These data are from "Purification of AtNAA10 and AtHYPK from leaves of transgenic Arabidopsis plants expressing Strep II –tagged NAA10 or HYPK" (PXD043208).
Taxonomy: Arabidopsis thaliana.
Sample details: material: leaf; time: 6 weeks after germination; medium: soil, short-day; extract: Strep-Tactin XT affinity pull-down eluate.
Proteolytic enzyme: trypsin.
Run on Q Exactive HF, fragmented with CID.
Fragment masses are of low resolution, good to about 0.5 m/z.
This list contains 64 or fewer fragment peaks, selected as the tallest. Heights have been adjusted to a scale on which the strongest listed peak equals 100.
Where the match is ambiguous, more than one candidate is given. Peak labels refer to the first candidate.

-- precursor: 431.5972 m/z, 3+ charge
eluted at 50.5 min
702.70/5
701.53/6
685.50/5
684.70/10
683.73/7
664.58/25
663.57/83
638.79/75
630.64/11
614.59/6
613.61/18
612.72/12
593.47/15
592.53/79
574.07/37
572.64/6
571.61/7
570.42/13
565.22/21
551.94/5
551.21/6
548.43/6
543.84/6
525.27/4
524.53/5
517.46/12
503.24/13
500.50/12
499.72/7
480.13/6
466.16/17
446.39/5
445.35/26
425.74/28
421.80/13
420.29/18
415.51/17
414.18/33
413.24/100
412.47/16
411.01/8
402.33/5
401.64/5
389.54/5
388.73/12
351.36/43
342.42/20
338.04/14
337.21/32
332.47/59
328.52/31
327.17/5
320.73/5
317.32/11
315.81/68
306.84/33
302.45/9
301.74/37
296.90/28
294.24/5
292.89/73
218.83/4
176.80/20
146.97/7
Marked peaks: 317.32 y3+, 445.35 y4+, 592.53 y5+, 296.90 y5++, 663.57 y6+, 332.47 y6++, 388.73 y7++, 517.46 b4+, 630.64 b5+, 315.81 b5++, 701.53 b6+, 351.36 b6++, 524.53 b9++, 574.07 b10++, 500.50 b4-NH3+, 342.42 b6-H2O++, 565.22 b10-H2O++, 425.74 parent-H2O+++, 446.39 y4+ isotope, 593.47 y5+ isotope, 664.58 y6+ isotope
Proposed peptide: QKFLLAFQAVK
Confidence: 0.98
Other possibilities: none close
Precursor mass error: +3.5 ppm; Explained intensity: 45%; Bonds covered: 7 of 10; Stretches of unproven order: Q1-L4